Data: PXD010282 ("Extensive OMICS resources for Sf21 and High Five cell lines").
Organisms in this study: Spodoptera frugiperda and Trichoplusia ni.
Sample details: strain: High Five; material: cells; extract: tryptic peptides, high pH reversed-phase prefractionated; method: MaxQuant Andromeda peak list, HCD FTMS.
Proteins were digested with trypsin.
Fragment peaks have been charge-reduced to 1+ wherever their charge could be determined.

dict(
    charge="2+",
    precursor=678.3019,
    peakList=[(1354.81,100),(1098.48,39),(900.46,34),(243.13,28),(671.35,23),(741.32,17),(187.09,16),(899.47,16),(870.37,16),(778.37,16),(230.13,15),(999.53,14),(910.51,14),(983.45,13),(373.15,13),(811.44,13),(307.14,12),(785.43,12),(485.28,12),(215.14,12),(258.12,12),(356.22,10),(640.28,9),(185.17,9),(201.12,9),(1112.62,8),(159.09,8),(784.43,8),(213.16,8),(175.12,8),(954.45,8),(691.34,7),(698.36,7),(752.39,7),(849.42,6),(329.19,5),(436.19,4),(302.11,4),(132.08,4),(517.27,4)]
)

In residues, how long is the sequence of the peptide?
The peptide is 11 residues long.

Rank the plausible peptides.
AWDLETGFEC(cam)K (99%)

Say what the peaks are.
307.14 is y2 | 436.19 is y3 | 640.28 is y5 | 741.32 is y6 | 870.37 is y7 | 983.45 is y8 | 1098.48 is y9 | 258.12 is b2 | 373.15 is b3 | 230.13 is a2 | 159.09 is W immonium

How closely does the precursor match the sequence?
The computed m/z is 678.3005; the error is therefore +2.1 ppm.

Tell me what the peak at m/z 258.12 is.
The peak at m/z 258.12 is assigned to b2, which represents the first 2 residues (AW), charge 1+.